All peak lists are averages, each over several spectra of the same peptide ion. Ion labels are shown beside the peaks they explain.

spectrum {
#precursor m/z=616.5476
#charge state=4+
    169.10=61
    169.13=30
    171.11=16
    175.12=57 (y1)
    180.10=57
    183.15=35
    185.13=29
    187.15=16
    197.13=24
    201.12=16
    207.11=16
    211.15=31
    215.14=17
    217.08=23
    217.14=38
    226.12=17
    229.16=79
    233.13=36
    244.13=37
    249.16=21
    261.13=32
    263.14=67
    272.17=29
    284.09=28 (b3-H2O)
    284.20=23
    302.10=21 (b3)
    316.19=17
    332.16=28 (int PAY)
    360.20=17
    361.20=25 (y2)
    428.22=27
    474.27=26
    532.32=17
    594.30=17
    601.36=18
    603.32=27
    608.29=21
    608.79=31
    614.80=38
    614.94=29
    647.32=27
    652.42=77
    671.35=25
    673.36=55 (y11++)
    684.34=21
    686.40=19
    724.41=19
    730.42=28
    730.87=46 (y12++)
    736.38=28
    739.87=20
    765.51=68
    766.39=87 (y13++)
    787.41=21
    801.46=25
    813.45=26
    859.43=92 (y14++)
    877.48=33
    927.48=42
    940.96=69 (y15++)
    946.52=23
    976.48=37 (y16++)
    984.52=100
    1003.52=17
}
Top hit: EGDLPAYWADASKADRELNWR [confident]
Chemical formula: C109H159N31O35; Calculated monoisotopic mass: 2462.1615 Da; Cleavages seen: 9 of 20; Taxon: Escherichia coli

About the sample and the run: Derived from Escherichia coli. MS/MS fragmentation: HCD.